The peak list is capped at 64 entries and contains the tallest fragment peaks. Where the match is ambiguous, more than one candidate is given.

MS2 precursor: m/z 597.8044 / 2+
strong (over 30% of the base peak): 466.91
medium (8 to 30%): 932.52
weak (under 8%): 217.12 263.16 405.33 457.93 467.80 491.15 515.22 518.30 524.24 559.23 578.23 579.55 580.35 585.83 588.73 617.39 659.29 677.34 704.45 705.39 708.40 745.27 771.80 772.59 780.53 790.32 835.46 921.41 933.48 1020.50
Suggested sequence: FDPMSVLMVR (very high, 99%)
Formula: C53H87N13O14S2 | Mass error: +0.5 ppm | Intensity explained: 83% | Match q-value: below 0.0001 | Observed mass: 1193.594 Da
Labelled peaks:
ion	m/z
y(8)^2+	466.91
y(8)	932.52
y(4)	518.30
y(6)	704.45
y(8) isotope	933.48
y(3)	405.33
b(6)	677.34
b(7)	790.32
b(2)	263.16
y(8)-H2O^2+	457.93
parent-H2O^2+	588.73
y(5)	617.39
b(5)	578.23
b(9)	1020.50
y(6) isotope	705.39
b(6)-H2O	659.29
b(8)	921.41

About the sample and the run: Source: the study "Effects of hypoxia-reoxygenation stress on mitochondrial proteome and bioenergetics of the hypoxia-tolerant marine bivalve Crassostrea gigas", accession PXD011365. Source organism: Magallana gigas. Sample conditions: material: gill mitochondria; extract: phosphoprotein-enriched mitochondrial proteins. Proteolytic enzyme: trypsin. The fragment scans are low resolution (about ±0.5 m/z).